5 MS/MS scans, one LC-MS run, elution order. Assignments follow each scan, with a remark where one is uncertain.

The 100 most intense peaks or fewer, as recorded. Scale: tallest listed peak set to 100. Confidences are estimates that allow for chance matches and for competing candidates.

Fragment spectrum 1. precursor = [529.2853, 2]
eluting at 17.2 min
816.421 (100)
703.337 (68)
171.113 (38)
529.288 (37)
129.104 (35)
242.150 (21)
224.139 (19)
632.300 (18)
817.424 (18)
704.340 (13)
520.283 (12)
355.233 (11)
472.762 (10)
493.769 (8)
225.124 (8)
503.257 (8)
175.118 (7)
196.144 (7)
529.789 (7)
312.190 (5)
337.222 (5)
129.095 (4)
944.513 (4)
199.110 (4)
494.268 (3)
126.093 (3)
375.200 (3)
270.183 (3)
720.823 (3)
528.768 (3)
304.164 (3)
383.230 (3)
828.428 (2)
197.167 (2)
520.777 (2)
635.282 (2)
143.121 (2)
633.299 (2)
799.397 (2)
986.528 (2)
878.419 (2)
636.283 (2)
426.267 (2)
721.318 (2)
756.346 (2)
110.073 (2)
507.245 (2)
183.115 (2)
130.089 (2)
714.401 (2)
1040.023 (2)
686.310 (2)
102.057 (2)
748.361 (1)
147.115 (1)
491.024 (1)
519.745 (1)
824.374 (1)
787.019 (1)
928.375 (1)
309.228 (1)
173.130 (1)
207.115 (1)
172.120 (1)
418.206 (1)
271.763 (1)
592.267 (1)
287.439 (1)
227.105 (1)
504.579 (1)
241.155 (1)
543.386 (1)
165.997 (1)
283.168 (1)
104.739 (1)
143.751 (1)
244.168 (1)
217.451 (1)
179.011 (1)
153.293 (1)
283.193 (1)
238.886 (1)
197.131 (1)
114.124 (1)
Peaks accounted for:
y1	175.118
y2	304.164
y3	375.200
y4	503.257
y5	632.300
y6	703.337
y7	816.421
y8	944.513
y8(2+)	472.762
b2	242.150
b3	355.233
b4	426.267
y6-NH3	686.310
y7-NH3	799.397
b2-H2O	224.139
b2-NH3	225.124
b3-H2O	337.222
p-H2O(2+)	520.283
p-NH3(2+)	520.777
p(2+)	529.288
p(2+) 13C	529.789
y5 13C	633.299
y6 13C	704.340
y7 13C	817.424
ID: (+42.01)-AKLAEQAER
Confidence: 99%
Other candidates: -
Explained intensity: 67%; Precursor neutral mass: 1056.556 Da; Order not shown by the fragments: none

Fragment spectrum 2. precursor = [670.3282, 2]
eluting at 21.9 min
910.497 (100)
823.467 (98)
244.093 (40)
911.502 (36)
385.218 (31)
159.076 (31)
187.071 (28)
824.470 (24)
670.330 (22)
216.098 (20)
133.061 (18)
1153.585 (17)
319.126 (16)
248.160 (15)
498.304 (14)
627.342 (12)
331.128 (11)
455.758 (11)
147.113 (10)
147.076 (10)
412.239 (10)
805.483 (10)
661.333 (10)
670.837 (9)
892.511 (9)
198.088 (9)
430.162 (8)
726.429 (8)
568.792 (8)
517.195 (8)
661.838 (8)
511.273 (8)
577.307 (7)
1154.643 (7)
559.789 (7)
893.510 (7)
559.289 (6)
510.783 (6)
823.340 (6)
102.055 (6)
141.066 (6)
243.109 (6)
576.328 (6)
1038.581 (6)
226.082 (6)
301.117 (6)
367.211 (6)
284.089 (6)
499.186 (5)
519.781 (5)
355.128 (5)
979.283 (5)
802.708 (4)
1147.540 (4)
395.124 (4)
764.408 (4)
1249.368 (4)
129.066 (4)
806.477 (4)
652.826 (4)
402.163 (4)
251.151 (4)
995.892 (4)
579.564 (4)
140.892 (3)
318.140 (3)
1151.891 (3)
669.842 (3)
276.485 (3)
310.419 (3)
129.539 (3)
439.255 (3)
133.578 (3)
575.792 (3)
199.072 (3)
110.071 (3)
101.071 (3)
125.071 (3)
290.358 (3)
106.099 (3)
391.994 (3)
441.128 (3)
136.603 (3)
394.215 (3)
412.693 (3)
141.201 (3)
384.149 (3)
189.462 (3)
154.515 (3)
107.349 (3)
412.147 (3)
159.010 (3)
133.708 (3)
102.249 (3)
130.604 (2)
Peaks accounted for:
y1	147.113
y2	248.160
y3	385.218
y4	498.304
y5	627.342
y6	726.429
y7	823.467
y7(2+)	412.239
y8	910.497
y8(2+)	455.758
y9(2+)	519.781
y10	1153.585
y10(2+)	577.307
b2	187.071
b4	430.162
b5	517.195
y3-H2O	367.211
y9-H2O(2+)	510.783
y9-NH3(2+)	511.273
y10-NH3(2+)	568.792
b3-H2O	284.089
b4-H2O	412.147
b5-H2O	499.186
a2	159.076
a4	402.163
p-H2O(2+)	661.333
p(2+)	670.330
QS-H2O internal	198.088
QS internal	216.098
N(+0.98)Q internal	244.093
LH internal	251.151
PVEL internal	439.255
Imm-Q	101.071
Imm-E	102.055
Imm-H	110.071
p-H2O(2+) 13C	661.838
p(2+) 13C	670.837
y7 13C	824.470
y8 13C	911.502
ID: GEN(+0.98)QSPVELHTK
Confidence: 50%
Other candidates: GENQ(+0.98)SPVELHTK (prob. 45%)
Positional isomers that this scan does not fully resolve.
Taxon: Homo sapiens; Precursor neutral mass: 1338.642 Da

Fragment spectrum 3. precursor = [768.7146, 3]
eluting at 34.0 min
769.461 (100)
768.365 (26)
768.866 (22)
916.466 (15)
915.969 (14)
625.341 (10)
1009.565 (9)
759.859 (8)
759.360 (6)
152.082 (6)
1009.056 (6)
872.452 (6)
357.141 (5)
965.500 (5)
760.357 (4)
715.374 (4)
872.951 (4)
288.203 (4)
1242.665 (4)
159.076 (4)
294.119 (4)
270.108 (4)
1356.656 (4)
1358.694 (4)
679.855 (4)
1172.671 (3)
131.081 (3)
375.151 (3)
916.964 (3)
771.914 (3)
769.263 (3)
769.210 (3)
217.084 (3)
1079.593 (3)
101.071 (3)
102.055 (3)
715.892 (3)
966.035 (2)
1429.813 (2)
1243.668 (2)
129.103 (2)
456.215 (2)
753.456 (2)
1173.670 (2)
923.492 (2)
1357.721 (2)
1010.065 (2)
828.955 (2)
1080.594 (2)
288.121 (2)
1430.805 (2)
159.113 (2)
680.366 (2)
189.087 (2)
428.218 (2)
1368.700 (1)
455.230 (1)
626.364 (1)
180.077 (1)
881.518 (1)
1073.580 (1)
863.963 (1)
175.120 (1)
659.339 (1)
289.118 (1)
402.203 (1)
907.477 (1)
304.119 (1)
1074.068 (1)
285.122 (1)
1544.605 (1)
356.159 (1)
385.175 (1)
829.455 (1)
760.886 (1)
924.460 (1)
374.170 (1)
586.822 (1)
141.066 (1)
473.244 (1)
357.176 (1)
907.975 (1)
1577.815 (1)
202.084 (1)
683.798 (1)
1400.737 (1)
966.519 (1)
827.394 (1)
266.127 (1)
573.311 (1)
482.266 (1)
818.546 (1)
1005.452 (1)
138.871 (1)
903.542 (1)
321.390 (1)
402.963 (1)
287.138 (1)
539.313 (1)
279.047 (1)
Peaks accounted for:
y1	175.120
y6	625.341
y9	1009.565
y10(2+)	586.822
y11	1358.694
y11(2+)	679.855
y12(2+)	715.374
y13(2+)	771.914
y15(2+)	872.452
y16(2+)	915.969
y17(2+)	965.500
b2	159.076
b3	288.121
b4	375.151
b2-H2O	141.066
b3-H2O	270.108
b4-H2O	357.141
b5-H2O	456.215
a2	131.081
SSN internal	289.118
SSNL internal	402.203
Imm-Q	101.071
y15(2+) 13C	872.951
y16(2+) 13C	916.466
y16(2+) 13C2	916.964
ID: ASQ(+0.98)SVSSNLAWYQQKPGQAPR
Confidence: 95%
Other candidates: -
Explained intensity: 28%; Precursor neutral mass: 2303.122 Da; Order not shown by the fragments: A1-S2, S7-N8, Q13-K15, P16-P20

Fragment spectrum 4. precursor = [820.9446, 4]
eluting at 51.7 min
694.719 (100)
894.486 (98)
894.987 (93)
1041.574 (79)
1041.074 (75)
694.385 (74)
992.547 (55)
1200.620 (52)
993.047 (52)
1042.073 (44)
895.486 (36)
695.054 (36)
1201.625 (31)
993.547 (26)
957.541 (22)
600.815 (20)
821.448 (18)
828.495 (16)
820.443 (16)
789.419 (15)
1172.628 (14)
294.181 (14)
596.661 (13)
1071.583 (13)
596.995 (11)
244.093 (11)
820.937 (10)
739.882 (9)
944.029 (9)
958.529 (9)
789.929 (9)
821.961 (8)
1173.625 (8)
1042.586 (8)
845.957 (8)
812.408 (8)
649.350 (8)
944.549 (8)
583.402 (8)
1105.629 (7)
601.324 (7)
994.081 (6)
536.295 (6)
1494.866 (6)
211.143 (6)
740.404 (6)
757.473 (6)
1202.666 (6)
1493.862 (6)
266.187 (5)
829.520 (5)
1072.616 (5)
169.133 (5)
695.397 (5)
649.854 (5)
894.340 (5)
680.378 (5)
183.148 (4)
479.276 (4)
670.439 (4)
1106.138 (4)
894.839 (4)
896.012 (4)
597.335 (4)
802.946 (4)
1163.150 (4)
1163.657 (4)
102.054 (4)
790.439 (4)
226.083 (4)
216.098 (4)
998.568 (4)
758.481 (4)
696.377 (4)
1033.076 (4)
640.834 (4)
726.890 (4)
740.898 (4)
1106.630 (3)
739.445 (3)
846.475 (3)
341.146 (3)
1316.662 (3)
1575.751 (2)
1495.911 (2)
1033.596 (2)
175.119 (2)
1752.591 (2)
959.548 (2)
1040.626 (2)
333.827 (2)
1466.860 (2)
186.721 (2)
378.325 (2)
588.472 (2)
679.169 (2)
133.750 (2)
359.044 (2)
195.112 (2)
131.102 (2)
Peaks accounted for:
y1	175.119
y11(2+)	696.377
y12(2+)	739.882
y13(2+)	789.419
y14(2+)	845.957
y15(2+)	894.486
y15(3+)	596.661
y16(2+)	944.029
y17(2+)	992.547
y18(2+)	1041.074
y18(3+)	694.385
b5	583.402
b8	828.495
b9	957.541
b9(2+)	479.276
b10	1071.583
b10(2+)	536.295
b11	1200.620
b11(2+)	600.815
b12(2+)	649.350
b7-H2O	739.445
b12-NH3(2+)	640.834
a11	1172.628
PL-CO internal	183.148
PP internal	195.112
PL internal	211.143
EN-CO internal	216.098
EN-H2O internal	226.083
EN internal	244.093
PPV internal	294.181
NEP internal	341.146
Imm-E	102.054
y15(3+) 13C	596.995
y15(3+) 13C2	597.335
b12(2+) 13C	649.854
y18(3+) 13C	694.719
y18(3+) 13C2	695.054
y15(2+) 13C	894.987
y15(2+) 13C2	895.486
y17(2+) 13C	993.047
y17(2+) 13C2	993.547
y18(2+) 13C	1041.574
y18(2+) 13C2	1042.073
a11 13C	1173.625
b11 13C	1201.625
ID: LRSLLSSAENEPPVPLVSNWRPPQPINNR
Confidence: 90%
Other candidates: -
Explained intensity: 80%; Taxon: Homo sapiens; Precursor neutral mass: 3279.749 Da; Order not shown by the fragments: L1-L5, S6-A8, N19-N28

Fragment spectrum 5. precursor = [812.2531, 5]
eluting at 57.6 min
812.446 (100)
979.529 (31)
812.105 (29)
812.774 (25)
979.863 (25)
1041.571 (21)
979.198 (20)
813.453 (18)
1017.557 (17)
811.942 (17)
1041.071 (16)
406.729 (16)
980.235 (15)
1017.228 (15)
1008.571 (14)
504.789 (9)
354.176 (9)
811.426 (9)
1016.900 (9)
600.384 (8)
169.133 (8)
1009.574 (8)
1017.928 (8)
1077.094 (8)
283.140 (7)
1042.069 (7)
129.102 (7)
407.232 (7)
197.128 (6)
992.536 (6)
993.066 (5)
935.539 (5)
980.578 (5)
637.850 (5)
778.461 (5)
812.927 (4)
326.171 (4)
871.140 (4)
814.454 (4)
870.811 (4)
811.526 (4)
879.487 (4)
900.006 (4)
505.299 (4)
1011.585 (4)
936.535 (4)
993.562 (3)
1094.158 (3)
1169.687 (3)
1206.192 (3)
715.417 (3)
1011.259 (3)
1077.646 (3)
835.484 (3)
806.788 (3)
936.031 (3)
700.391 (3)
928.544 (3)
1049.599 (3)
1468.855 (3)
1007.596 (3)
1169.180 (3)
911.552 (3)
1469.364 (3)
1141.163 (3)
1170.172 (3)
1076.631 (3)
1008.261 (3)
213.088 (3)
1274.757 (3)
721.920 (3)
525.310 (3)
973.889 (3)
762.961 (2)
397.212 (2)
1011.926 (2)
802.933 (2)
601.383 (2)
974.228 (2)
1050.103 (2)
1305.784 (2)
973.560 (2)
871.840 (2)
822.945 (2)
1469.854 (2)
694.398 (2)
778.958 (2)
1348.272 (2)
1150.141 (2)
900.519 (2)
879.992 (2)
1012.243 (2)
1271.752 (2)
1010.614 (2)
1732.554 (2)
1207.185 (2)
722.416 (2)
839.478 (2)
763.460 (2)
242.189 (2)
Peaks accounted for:
y5	600.384
y7(2+)	406.729
y9	1008.571
y9(2+)	504.789
b2	242.189
b11(2+)	637.850
b18(2+)	992.536
b24(3+)	870.811
b27(3+)	979.198
b28(3+)	1016.900
y1-H2O	129.102
y17-NH3(2+)	928.544
PLD internal	326.171
APLD internal	397.212
y7(2+) 13C	407.232
y5 13C	601.383
b24(3+) 13C	871.140
b27(3+) 13C	979.529
b27(3+) 13C2	979.863
y9 13C	1009.574
b28(3+) 13C	1017.228
b28(3+) 13C2	1017.557
ID: KISELDAFLKEPALNEANLSNLKAPLDIPVPDPVKEK picked at isotope +1
Confidence: 55%
Other candidates: -
Precursor neutral mass: 4056.229 Da (M+1 peak)

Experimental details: The biological source of the sample is Homo sapiens. The protease used was trypsin. Which fragmentation method? HCD.